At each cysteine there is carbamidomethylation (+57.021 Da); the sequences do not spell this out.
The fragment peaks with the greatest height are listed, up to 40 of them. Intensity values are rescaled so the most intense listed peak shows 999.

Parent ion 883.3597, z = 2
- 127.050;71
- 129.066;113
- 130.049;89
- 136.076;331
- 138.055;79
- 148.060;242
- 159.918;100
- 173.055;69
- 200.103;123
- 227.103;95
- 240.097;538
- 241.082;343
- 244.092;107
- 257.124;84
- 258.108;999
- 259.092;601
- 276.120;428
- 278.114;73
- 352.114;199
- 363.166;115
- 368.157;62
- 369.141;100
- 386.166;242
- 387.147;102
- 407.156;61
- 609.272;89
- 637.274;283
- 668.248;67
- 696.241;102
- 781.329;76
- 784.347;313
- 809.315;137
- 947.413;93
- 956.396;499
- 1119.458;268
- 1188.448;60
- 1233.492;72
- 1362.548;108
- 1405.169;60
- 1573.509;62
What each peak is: y1 +E at 148.06, y2 +Q at 276.12, b2 +GD at 173.06, b6 at 696.24, b7 +L at 809.32, b8 +F at 956.40, b9 +Y at 1119.46, b10 +N at 1233.49, b11 +E at 1362.55, y1-18 at 130.05, y2-18 at 258.11, y2-17 at 259.09, y3-18 at 386.17, y3-17 at 387.15, a6 at 668.25, a7 at 781.33, internal PE at 227.10, internal NE at 244.09, internal QQ at 257.12, internal YN at 278.11, internal YNE at 407.16, internal PECHL at 637.27, internal PECHLF at 784.35, immonium Y at 136.08
Putative peptide: GDPECHLFYNEQQE
Confidence in the match: 99%
Elemental formula: C75H104N20O28S
Monoisotopic mass: 1764.7050 Da
Matched intensity: 71%
Backbone bonds with an ion: 9 of 13
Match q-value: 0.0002
Protein: Insulin-like growth factor-binding protein 2 (IGFBP2, P18065)
Residues: 302-315
Species: Homo sapiens
Measured neutral mass: 1764.705 Da

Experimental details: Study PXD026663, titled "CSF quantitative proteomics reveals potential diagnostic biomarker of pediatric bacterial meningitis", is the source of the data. Organism of origin: Homo sapiens. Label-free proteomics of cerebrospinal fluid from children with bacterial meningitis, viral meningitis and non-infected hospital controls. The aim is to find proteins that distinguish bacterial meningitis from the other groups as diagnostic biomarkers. Recorded for this sample: material: cerebrospinal fluid. Protease for the digest: trypsin. Recorded on Q Exactive. Fragments with a clear isotope pattern were recalculated as singly charged ions.